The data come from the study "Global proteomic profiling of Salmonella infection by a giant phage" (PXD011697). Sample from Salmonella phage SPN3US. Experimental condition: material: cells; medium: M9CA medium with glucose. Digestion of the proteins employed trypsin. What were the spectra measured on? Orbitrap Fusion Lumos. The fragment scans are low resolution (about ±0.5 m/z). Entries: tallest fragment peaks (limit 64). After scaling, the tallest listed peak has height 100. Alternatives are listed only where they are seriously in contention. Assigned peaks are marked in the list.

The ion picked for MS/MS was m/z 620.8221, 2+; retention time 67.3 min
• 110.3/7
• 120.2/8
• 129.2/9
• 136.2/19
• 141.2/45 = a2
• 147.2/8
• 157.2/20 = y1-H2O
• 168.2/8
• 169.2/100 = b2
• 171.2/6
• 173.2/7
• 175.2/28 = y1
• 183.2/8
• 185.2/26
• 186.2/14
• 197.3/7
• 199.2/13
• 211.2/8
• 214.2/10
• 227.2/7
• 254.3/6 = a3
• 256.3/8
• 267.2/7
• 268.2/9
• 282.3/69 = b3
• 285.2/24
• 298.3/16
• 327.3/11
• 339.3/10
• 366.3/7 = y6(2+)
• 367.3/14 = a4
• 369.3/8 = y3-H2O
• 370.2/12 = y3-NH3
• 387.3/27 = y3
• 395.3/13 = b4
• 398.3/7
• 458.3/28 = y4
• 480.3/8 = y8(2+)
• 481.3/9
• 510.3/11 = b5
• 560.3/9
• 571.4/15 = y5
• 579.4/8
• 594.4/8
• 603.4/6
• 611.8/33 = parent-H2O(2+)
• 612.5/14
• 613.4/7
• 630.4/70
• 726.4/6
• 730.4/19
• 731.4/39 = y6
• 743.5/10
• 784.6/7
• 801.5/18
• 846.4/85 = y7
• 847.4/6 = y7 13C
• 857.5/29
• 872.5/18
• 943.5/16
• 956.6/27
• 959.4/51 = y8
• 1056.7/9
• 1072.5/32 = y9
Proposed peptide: [Delta:H(2)C(2)]-AALIDC[Carbamidomethyl]LAPDR 0.85
Calculated monoisotopic mass: 1239.6282 Da
Error: +1.2 ppm
Explained intensity: 55%
Cleavages seen: 8 of 10
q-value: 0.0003